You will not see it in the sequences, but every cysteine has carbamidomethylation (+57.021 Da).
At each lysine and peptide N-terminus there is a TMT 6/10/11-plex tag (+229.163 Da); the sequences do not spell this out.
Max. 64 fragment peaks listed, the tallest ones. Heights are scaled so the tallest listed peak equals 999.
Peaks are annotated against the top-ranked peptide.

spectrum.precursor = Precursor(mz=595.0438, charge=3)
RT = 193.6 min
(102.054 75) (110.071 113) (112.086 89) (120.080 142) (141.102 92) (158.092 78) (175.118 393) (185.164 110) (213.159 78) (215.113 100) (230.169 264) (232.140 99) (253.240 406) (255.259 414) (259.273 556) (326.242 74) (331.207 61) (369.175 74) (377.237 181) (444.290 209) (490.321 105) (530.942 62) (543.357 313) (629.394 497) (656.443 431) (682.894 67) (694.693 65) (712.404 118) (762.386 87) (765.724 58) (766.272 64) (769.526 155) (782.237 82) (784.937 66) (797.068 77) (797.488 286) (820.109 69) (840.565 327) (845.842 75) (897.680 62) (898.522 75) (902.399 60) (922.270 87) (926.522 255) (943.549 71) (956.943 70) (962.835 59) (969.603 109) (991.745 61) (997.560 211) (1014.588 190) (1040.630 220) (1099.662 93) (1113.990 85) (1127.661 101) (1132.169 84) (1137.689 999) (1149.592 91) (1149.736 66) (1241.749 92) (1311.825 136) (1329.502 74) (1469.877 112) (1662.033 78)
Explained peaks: imm(E) at 102.054, imm(R-NH3) at 112.086, imm(F) at 120.080, y1-NH3+ at 158.092, y1+ at 175.118, int LV-CO at 185.164, int LV at 213.159, y2-NH3+ at 215.113, intact tag at 230.169, y2+ at 232.140, int ILV at 326.242, y3+ at 331.207, int PAEA at 369.175, b1+ at 377.237, y4+ at 444.290, b2+ at 490.321, y5+ at 543.357, b3-NH3+ at 629.394, y6+ at 656.443, y7+ at 769.526, b5-NH3+ at 797.488, y8+ at 840.565, b6-NH3+ at 926.522, b6+ at 943.549, y9+ at 969.603, b7-NH3+ at 997.560, b7+ at 1014.588, y10+ at 1040.630, b8+ at 1127.661, y11+ at 1137.689
ID: FLRPAEAILVLVGR
How sure: secure
Elemental formula: C81[13C]4H144N21[15N]O19
Mass error: +0.7 ppm
Matched intensity: 62%
Cleavages seen: 13 of 13
Protein match: Calponin-homology (CH) domain-containing protein (MGAL_10B049291, A0A8B6DES3)
Position in protein: 1944-1957
Taxon: Mytilus galloprovincialis
Order not fixed by the main ion series: none

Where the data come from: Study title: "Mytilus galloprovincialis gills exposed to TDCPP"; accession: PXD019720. Sample origin: Mytilus galloprovincialis. Conditions of this sample: run type: fraction series; material: gills; mixed conditions: control, solvent control (acetone) and TDCPP 10 µg/L at 7 and 28 days; extract: high pH reversed-phase peptide fraction; fraction: fraction 8. Enzyme: trypsin. Tandem mass spectra were obtained on LTQ Orbitrap Elite.